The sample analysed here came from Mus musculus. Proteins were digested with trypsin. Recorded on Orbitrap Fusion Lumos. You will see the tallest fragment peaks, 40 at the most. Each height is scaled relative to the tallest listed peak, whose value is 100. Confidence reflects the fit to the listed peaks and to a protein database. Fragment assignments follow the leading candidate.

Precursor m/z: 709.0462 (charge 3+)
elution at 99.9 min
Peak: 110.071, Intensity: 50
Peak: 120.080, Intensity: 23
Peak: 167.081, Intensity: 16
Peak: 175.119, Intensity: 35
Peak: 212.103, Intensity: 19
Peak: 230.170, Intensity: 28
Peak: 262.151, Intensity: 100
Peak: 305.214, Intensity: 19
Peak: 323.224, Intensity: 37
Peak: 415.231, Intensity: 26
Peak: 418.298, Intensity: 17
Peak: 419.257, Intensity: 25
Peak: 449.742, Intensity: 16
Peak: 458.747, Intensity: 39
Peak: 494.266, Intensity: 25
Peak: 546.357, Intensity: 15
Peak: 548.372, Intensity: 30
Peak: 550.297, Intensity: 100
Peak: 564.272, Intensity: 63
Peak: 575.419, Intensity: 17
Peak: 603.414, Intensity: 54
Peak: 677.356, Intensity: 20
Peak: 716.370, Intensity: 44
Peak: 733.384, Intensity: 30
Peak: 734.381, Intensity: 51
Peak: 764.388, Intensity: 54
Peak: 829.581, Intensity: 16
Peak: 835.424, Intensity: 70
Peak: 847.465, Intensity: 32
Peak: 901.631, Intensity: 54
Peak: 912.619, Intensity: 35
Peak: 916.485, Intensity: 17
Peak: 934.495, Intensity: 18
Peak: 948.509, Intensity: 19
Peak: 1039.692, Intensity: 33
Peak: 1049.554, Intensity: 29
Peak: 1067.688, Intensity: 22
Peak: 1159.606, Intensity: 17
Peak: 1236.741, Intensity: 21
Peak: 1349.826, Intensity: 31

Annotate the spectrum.
y1+ = 175.12 | y2+ = 262.15 | y6+ = 564.27 | y7+ = 677.36 | y8+ = 764.39 | y9+ = 835.42 | y10+ = 948.51 | y11+ = 1049.55 | b1+ = 419.26 | b2+ = 550.30 | b4+ = 734.38 | b5+ = 847.47 | b6+ = 934.50 | b4-H2O+ = 716.37 | b6-H2O+ = 916.49 | b9-H2O+ = 1159.61 | intact tag = 305.21

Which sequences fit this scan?
[TMTpro]-NMPSLSAATLASLGGTSSR
Chance of being right: 99%

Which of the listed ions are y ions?
y1, y2, y6, y7, y8, y9, y10 and y11.

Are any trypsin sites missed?
Count: 0.

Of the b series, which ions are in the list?
b1, b2, b4, b5 and b6.

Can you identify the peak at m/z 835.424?
At m/z 835.424 the ion is y9+, which denotes the last 9 residues (ASLGGTSSR), charge 1+.